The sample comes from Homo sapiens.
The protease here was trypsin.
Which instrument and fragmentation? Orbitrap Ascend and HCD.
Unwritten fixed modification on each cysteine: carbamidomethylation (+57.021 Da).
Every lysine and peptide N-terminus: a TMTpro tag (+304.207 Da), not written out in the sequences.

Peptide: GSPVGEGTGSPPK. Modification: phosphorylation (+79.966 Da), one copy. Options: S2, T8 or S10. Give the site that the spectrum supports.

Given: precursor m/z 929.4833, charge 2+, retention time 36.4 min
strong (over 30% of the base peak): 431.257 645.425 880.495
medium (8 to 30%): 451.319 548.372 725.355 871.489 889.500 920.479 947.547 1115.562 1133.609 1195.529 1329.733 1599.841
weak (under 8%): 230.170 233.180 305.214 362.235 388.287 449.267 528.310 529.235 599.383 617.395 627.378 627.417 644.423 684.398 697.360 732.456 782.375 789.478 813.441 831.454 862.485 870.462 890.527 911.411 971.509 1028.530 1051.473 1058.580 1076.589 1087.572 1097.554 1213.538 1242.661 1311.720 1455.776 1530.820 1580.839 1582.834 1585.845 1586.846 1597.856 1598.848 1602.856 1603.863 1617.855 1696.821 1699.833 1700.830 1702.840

y(7) at 947.547, y(9) at 1133.609 and y(11) at 1329.733: consistent with S2, not with T8. Putting the modification on S2 matches y(7) at 947.547, y(9) at 1133.609 and y(11) at 1329.733; putting it on S10 does not. S2 is the modified position, so the peptide reads GS[+79.9663]PVGEGTGSPPK.

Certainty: 0.99
Annotated peaks:
tag ion 305.214
b(1) 362.235
b(2)-H3PO4 431.257
y(1) 451.319
b(3)-H3PO4 528.310
b(2) 529.235
y(2) 548.372
b(4)-H3PO4 627.378
y(3)-H2O 627.417
y(3) 645.425
b(5)-H3PO4 684.398
a(4) 697.360
b(4) 725.355
y(4) 732.456
b(5) 782.375
y(5) 789.478
b(6)-H3PO4 813.441
b(7)-H3PO4 870.462
prec-H3PO4^2+ 880.495
y(6) 890.527
b(6) 911.411
prec-H2O^2+ 920.479
y(7) 947.547
b(8)-H3PO4 971.509
b(9)-H3PO4 1028.530
b(8)-H2O 1051.473
y(8)-H2O 1058.580
y(8) 1076.589
b(10)-H3PO4 1115.562
y(9) 1133.609
b(10)-H2O 1195.529
b(10) 1213.538
y(11)-H2O 1311.720
y(11) 1329.733